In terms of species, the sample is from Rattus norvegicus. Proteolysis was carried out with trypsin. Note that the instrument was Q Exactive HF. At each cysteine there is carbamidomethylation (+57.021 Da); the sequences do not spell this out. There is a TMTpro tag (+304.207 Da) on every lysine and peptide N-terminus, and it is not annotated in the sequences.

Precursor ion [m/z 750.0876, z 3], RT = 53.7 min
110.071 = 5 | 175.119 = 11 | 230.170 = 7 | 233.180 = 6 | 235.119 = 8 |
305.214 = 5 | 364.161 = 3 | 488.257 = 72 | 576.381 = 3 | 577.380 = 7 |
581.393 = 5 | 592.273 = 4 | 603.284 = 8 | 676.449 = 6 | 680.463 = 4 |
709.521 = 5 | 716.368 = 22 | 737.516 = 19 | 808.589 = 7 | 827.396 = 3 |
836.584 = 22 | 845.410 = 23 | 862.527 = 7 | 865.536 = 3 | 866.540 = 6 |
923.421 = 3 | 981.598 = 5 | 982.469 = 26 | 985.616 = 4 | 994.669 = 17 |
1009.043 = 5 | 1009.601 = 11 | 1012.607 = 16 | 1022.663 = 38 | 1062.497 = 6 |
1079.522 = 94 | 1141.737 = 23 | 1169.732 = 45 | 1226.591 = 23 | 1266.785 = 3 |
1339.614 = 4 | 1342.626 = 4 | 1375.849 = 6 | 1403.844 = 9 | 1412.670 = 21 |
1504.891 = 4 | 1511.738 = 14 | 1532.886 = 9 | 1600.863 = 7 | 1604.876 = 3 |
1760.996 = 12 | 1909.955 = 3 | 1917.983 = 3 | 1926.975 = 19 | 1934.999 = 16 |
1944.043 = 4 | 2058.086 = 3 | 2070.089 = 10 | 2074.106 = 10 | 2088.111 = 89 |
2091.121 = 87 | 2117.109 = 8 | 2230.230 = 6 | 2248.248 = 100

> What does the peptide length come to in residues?
It contains 14 residues.

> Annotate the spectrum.
- 175.119: y1
- 488.257: y5
- 603.284: y6
- 716.368: y7
- 845.410: y8
- 982.469: y9
- 1079.522: y10
- 1226.591: y11
- 1412.670: y12
- 1511.738: y13
- 737.516: b1
- 836.584: b2
- 1022.663: b3
- 1169.732: b4
- 1266.785: b5
- 1403.844: b6
- 1532.886: b7
- 1760.996: b9
- 827.396: y8-H2O
- 1062.497: y10-NH3
- 709.521: a1
- 808.589: a2
- 994.669: a3
- 1141.737: a4
- 1375.849: a6
- 1504.891: a7
- 2248.248: parent
- 235.119: int(PH)
- 364.161: int(PHE)
- 592.273: int(PHELD)
- 110.071: imm. H
- 305.214: tag ion

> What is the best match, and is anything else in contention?
KVWFPHELDGQGAR
Conf.: 0.99